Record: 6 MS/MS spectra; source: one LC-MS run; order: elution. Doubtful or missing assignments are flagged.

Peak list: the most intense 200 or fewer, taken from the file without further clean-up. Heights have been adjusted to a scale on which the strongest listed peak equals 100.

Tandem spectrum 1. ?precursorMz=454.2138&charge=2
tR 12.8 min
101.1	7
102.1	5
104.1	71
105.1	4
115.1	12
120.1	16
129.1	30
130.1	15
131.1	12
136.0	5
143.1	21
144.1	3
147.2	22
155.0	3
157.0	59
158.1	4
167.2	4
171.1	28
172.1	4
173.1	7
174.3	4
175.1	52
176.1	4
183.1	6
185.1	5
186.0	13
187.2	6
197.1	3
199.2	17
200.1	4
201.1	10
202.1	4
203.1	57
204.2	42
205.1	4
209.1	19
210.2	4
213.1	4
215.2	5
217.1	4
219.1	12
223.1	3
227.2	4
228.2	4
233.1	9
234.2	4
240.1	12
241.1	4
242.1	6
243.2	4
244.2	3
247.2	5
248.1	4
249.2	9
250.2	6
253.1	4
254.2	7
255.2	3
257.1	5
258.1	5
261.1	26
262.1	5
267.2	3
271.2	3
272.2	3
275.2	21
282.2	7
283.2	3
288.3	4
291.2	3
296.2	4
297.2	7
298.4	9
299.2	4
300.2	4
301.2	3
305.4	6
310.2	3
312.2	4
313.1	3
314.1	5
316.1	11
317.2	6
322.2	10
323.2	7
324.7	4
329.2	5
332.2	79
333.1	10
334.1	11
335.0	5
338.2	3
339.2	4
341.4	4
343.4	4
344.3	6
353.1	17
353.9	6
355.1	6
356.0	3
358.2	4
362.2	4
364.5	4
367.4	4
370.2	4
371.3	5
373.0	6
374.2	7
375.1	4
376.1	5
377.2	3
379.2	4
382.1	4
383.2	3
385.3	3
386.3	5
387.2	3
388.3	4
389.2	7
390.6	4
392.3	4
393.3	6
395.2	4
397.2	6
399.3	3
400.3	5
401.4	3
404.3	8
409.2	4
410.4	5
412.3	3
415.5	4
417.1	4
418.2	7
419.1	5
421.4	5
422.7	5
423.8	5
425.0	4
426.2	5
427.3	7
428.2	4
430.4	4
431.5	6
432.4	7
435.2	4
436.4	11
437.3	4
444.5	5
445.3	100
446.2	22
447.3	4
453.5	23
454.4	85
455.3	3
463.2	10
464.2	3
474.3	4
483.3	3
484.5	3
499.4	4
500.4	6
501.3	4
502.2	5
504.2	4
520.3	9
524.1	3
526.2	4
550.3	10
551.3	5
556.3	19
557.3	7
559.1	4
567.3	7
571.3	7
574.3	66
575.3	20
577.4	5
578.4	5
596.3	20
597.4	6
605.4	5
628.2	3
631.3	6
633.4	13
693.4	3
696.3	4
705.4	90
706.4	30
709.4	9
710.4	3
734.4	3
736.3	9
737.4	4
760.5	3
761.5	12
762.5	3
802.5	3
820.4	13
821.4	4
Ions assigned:
147.2,y1
275.2,y3
332.2,y4
574.3,y6
705.4,y7
820.4,y8
203.1,b2
334.1,b3
463.2,b4
633.4,b6
129.1,y1-H2O
556.3,y6-H2O
185.1,b2-H2O
186.0,b2-NH3
316.1,b3-H2O
175.1,a2
104.1,imm M
464.2,b4 iso1
575.3,y6 iso1
706.4,y7 iso1
821.4,y8 iso1
Plausible peptides:
  SN[+0.9840]MEIGAGK 99%
Cleavages seen: 7 of 8; Neutral mass: 906.413 Da

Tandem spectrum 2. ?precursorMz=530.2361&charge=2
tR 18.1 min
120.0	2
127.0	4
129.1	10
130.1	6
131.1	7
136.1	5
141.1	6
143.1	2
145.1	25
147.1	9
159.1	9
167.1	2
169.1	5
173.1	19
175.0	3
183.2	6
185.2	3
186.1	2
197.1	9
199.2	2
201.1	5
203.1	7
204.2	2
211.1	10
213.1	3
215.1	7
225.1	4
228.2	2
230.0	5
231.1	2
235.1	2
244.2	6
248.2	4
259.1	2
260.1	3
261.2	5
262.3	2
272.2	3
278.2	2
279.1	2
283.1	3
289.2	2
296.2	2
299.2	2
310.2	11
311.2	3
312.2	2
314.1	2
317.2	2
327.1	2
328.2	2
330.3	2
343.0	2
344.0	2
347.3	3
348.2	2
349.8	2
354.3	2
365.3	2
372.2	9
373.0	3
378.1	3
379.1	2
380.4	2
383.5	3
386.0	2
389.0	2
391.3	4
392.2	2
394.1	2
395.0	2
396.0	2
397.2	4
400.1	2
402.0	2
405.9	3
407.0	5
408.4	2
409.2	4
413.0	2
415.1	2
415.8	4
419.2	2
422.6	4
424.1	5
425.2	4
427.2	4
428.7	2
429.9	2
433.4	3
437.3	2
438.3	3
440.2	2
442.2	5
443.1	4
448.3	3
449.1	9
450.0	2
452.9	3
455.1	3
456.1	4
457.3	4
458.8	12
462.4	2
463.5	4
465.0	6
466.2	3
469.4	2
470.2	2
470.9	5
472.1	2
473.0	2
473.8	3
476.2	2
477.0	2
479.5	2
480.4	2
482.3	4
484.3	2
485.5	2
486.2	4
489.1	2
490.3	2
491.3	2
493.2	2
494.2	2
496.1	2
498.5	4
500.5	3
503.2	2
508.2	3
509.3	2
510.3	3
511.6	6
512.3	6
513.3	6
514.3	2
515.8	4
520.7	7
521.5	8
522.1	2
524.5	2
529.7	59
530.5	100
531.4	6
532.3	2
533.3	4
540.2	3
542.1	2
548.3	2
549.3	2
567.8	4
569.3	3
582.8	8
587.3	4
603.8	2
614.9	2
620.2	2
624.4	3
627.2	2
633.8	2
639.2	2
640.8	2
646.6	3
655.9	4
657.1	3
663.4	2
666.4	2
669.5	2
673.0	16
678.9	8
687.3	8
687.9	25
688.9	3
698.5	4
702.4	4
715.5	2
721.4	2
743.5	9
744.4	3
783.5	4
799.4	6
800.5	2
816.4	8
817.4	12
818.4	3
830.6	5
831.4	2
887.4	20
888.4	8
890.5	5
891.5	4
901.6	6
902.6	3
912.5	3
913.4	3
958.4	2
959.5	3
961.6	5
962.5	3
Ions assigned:
147.1,y1
310.2,y2
425.2,y3
540.2,y4
687.3,y5
816.4,y6
887.4,y7
958.4,y8
173.1,b2
244.2,b3
129.1,y1-H2O
145.1,a2
521.5,parent-H2O²⁺
120.0,imm F
136.1,imm Y
888.4,y7 iso1
Plausible peptides:
  TAAEFDN[+0.9840]YK 95%
Cleavages seen: 8 of 8; Neutral mass: 1058.458 Da

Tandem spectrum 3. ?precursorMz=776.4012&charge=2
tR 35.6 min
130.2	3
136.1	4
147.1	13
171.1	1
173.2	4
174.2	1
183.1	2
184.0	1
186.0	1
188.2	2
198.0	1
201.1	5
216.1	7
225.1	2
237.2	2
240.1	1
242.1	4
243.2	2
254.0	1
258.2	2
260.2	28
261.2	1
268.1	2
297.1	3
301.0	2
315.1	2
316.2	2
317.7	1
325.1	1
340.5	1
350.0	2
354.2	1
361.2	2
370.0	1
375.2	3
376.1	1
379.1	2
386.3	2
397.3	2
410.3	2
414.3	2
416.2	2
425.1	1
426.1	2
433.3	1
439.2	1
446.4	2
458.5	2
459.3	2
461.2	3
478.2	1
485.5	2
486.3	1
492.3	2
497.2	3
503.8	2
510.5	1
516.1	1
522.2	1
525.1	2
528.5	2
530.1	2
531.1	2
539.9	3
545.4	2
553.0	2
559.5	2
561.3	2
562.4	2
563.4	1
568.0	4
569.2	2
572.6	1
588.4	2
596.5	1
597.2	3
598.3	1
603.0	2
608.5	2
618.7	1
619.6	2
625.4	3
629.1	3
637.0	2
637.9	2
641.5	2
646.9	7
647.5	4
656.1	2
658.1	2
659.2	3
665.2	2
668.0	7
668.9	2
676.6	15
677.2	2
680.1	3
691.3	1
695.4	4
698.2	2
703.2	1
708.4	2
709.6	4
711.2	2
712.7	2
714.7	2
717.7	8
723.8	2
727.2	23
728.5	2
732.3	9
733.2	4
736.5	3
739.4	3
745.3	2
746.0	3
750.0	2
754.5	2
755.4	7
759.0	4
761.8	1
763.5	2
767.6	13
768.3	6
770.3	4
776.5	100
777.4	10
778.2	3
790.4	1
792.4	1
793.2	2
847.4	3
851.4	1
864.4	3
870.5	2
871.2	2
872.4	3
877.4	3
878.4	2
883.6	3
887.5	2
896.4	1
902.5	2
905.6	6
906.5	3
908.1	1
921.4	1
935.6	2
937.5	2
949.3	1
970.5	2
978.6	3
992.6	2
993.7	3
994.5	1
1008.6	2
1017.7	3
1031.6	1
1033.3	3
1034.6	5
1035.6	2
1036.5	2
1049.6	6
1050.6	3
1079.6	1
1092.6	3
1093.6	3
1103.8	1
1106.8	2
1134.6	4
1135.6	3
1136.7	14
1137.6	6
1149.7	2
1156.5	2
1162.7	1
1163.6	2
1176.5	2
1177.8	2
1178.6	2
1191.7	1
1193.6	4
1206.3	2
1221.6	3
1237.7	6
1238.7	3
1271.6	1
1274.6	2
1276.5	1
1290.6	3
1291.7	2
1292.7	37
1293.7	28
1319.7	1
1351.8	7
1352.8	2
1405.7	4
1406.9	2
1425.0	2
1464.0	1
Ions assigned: no ion series assigned
Plausible peptides: not identified
Neutral mass: 1550.788 Da

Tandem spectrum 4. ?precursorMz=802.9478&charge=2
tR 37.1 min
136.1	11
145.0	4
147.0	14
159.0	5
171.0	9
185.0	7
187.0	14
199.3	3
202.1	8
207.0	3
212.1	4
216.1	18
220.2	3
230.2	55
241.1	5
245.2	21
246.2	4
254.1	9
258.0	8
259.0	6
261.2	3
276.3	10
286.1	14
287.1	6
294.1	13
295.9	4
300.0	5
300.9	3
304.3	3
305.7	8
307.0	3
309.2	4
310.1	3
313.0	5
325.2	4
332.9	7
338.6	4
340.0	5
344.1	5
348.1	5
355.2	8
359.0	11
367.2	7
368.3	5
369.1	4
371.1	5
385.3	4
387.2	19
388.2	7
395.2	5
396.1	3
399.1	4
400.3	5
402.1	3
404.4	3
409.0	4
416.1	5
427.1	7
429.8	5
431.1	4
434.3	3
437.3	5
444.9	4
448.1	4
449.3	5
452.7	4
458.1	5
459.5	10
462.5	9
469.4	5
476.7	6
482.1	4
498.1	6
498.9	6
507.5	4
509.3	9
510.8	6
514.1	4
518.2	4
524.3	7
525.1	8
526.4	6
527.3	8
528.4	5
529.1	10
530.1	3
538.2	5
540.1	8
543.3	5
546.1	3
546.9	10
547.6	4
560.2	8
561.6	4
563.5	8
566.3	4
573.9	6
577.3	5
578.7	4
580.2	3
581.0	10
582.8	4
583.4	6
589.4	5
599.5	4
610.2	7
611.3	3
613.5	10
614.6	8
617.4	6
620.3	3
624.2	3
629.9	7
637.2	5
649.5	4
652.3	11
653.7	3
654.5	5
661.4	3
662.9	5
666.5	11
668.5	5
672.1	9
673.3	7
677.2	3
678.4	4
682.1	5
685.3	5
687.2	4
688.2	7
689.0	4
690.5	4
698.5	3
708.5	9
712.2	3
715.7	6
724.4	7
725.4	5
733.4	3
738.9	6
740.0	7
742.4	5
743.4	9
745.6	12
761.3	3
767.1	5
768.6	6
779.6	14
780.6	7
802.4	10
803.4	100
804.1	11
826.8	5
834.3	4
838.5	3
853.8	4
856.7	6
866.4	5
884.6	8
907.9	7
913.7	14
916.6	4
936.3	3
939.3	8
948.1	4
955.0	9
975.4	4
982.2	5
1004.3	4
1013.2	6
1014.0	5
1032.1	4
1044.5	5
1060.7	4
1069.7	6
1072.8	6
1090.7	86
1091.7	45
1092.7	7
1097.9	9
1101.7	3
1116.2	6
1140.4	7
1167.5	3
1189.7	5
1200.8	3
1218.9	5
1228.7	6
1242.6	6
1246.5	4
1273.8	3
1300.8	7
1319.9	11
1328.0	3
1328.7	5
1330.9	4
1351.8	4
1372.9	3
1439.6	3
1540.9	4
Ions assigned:
147.0,y1
294.1,y2
395.2,y3
724.4,y6
1090.7,y10
1319.9,y12
745.6,y14²⁺
187.0,b2
286.1,b3
387.2,b4
369.1,b4-H2O
498.1,b5-NH3
652.3,b7-NH3
159.0,a2
388.2,b4 iso1
1091.7,y10 iso1
Plausible peptides:
  DAVTKPGVITN[+0.9840]ITFK 85%
Cleavages seen: 9 of 14; Neutral mass: 1603.881 Da

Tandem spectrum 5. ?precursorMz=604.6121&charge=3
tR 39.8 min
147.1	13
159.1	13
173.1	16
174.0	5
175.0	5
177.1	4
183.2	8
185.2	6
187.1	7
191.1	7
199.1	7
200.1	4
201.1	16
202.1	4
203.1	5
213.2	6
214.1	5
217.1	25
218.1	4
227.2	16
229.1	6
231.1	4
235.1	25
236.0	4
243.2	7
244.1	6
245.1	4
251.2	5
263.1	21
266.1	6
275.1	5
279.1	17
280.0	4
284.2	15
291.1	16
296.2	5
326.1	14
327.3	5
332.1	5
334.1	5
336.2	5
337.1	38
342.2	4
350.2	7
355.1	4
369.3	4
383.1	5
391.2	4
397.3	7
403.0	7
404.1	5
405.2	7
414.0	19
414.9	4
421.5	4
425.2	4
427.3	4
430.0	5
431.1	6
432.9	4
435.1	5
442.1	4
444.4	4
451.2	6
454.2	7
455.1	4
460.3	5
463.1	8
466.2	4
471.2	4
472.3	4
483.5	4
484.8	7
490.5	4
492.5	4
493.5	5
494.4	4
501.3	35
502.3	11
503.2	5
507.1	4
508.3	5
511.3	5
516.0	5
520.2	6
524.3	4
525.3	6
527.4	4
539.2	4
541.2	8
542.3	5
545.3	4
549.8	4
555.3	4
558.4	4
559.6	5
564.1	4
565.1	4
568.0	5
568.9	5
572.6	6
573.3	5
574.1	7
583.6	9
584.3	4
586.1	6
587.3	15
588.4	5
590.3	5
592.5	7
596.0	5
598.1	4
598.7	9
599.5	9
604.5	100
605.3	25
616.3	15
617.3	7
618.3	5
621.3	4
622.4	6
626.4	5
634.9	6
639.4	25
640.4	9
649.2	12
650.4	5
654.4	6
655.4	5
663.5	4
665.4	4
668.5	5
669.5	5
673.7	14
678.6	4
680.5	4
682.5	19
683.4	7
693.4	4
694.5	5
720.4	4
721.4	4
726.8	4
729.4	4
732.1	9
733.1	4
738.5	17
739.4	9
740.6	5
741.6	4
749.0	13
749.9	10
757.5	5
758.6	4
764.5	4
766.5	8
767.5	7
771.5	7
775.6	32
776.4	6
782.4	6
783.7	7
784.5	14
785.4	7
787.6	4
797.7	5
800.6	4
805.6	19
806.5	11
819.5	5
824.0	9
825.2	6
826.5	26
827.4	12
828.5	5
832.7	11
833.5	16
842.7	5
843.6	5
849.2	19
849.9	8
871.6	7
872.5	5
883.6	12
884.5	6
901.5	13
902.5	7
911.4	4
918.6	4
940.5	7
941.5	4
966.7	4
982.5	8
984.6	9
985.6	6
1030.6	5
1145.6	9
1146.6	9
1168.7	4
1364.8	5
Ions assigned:
147.1,y1
284.2,y2
397.3,y3
525.3,y4
639.4,y5
738.5,y6
901.5,y7
451.2,y7²⁺
1030.6,y8
516.0,y8²⁺
1145.6,y9
573.3,y9²⁺
682.5,y10²⁺
732.1,y11²⁺
775.6,y12²⁺
263.1,b2
350.2,b3
782.4,b6
911.4,b7
587.3,b9²⁺
649.2,b5-H2O
235.1,a2
640.4,y5 iso1
650.4,b5-H2O iso1
739.4,y6 iso1
902.5,y7 iso1
Plausible peptides:
  FDSVW[+31.9898]DEYVNQLHK 90%
Cleavages seen: 12 of 13; Neutral mass: 1810.814 Da

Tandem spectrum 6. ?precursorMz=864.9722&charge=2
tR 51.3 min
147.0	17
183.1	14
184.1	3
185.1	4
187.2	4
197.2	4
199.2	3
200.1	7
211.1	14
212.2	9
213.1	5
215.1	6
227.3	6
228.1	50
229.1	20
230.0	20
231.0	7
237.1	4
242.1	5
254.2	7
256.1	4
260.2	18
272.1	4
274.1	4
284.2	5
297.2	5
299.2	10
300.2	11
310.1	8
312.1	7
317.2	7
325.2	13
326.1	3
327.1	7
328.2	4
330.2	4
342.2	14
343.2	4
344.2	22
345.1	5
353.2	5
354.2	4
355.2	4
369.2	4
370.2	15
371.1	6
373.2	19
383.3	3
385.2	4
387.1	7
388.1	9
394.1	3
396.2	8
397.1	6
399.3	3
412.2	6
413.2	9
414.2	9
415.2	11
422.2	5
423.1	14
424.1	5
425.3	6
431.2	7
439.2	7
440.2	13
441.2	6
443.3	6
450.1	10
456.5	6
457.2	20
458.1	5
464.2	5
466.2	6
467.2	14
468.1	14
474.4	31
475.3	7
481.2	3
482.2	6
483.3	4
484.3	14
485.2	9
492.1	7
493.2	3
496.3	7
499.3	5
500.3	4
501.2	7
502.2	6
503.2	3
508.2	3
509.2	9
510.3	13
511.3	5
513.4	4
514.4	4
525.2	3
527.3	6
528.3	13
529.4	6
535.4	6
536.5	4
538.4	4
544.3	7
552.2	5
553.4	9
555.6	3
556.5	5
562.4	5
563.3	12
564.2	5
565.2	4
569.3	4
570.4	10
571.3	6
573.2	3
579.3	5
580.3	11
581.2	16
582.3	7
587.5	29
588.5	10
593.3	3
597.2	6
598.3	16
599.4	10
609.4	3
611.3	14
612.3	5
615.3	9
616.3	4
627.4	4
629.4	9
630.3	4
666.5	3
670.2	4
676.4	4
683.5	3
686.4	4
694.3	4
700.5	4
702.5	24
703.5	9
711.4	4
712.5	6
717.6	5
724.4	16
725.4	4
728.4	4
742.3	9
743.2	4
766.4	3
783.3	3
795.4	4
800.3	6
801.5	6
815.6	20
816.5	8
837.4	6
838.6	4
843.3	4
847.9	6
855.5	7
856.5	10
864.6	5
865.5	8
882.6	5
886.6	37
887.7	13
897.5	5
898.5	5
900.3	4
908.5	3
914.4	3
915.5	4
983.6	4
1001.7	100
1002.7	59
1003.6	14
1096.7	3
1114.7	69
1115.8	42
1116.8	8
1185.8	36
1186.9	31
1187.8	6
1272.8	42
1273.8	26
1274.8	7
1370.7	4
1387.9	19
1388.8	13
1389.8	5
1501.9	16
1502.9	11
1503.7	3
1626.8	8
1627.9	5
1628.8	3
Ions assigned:
147.0,y1
260.2,y2
373.2,y3
474.4,y4
587.5,y5
702.5,y6
815.6,y7
886.6,y8
1001.7,y9
1114.7,y10
1185.8,y11
1272.8,y12
1387.9,y13
1501.9,y14
228.1,b2
342.2,b3
457.2,b4
544.3,b5
615.3,b6
728.4,b7
914.4,b9
570.4,y5-NH3
983.6,y9-H2O
1096.7,y10-H2O
211.1,b2-NH3
325.2,b3-NH3
439.2,b4-H2O
440.2,b4-NH3
527.3,b5-NH3
597.2,b6-H2O
598.3,b6-NH3
711.4,b7-NH3
200.1,a2
458.1,b4 iso1
475.3,y4 iso1
588.5,y5 iso1
616.3,b6 iso1
703.5,y6 iso1
816.5,y7 iso1
887.7,y8 iso1
1002.7,y9 iso1
1115.8,y10 iso1
1186.9,y11 iso1
1273.8,y12 iso1
1388.8,y13 iso1
1502.9,y14 iso1
Plausible peptides:
  LNNDSAIDALDLTLLK 99%
Cleavages seen: 14 of 15; Neutral mass: 1727.930 Da

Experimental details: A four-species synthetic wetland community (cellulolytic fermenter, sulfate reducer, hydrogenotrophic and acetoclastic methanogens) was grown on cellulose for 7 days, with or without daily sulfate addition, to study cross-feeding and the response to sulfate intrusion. The proteins were cleaved with trypsin. Mass spectrometer: LTQ Orbitrap Elite. Fragmentation method: HCD. Fragment m/z values are accurate only to about 0.5.